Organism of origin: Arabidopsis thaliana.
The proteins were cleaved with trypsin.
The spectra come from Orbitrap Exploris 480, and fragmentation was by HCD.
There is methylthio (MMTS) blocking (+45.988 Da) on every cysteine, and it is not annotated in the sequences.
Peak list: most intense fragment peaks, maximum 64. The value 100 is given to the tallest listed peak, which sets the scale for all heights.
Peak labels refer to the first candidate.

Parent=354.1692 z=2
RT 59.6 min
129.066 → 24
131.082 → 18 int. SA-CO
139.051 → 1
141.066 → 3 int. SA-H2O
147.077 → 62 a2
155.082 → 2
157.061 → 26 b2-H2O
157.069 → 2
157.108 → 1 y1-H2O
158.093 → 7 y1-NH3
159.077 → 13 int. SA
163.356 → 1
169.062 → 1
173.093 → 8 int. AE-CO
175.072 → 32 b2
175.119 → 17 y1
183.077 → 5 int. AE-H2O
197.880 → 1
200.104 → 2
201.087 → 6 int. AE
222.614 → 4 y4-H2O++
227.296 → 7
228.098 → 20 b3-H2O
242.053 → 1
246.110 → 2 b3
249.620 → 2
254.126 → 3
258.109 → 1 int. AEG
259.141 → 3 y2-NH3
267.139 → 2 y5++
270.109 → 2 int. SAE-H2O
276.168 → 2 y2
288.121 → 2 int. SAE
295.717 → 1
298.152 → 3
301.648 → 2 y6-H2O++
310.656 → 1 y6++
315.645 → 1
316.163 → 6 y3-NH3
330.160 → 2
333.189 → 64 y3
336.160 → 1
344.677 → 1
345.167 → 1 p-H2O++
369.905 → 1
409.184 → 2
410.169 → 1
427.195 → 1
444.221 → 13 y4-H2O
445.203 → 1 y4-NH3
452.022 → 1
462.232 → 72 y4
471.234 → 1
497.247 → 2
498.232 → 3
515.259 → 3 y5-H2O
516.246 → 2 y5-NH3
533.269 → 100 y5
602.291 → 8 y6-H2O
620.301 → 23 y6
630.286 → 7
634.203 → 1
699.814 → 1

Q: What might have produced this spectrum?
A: SSAEGTR
Confidence: 0.99
Competing matches: -

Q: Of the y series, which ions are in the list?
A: y1, y2, y3, y4, y5 and y6.

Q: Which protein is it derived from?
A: Dynamin-2B (DRP2B, Q9LQ55), residues 329 to 335; the same sequence is also encoded elsewhere (other genes: 3).